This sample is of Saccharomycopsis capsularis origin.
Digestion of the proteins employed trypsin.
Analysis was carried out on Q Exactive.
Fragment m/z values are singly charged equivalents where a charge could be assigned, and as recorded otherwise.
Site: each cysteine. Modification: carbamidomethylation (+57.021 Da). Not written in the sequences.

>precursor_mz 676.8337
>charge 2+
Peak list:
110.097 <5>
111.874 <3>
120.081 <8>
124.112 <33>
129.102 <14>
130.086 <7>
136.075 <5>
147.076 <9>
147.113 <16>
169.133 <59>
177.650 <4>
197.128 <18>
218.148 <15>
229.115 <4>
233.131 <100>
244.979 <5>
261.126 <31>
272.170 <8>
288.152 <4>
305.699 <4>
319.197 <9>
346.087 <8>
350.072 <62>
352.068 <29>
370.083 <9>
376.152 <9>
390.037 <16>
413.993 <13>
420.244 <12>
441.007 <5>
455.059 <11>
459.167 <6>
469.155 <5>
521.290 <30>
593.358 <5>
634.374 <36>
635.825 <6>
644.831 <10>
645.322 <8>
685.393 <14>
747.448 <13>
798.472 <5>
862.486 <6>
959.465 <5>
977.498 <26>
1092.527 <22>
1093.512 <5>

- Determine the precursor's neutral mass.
  1351.653 Da; that is (m/z − 1.00728) times 2.

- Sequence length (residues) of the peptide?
  Peptide length = 12 residues.

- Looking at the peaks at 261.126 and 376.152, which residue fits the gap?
  Spacing 115.026 -> aspartate (D), residue mass 115.027.

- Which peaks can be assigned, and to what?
  147.113  y1
218.148  y2
319.197  y3
420.244  y4
521.290  y5
634.374  y6
747.448  y7
862.486  y8
977.498  y9
1092.527  y10
261.126  b2
376.152  b3
129.102  y1-H2O
130.086  y1-NH3
197.128  b2-CH4SO
233.131  a2
644.831  precursor-CH4SO 2+
229.115  int(LD)
346.087  int(DDD)
459.167  int(LDDD)

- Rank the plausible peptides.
  M(ox)LDDDILTTTAK (prob. 0.99)

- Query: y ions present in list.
  y1, y2, y3, y4, y5, y6, y7, y8, y9 and y10.

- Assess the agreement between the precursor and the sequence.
  The m/z calculates to 676.8343, so the error is -0.9 ppm.

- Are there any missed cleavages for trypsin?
  None were missed.